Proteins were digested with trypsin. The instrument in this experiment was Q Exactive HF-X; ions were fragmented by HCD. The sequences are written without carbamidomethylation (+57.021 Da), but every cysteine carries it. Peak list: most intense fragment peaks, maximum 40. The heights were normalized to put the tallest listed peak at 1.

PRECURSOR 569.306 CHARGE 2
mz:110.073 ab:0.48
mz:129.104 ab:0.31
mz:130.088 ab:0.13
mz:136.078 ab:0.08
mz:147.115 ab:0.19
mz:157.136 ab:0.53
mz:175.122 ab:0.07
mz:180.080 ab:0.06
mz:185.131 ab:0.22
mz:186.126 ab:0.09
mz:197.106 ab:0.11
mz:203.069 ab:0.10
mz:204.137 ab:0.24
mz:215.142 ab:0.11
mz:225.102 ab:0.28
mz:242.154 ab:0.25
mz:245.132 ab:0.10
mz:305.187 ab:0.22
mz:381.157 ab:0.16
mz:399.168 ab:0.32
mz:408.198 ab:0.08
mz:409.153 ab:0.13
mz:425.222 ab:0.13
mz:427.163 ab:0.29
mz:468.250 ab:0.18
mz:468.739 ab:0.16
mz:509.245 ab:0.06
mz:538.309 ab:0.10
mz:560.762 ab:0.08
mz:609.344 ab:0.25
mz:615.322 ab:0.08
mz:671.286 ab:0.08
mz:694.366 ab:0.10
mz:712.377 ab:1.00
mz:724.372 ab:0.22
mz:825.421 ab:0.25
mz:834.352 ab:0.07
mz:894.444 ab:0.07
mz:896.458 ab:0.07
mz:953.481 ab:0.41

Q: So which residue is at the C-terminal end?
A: Arginine (R).

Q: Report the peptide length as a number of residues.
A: The peptide has 11 residues.

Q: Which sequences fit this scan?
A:
#1 ALGATN(deam)AYLSR: 0.98

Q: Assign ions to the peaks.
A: 136.078 is immonium Y | 157.136 is a2 | 175.122 is y1 | 185.131 is b2 | 242.154 is b3 | 538.309 is y4 | 609.344 is y5 | 724.372 is y6 | 825.421 is y7 | 896.458 is y8 | 953.481 is y9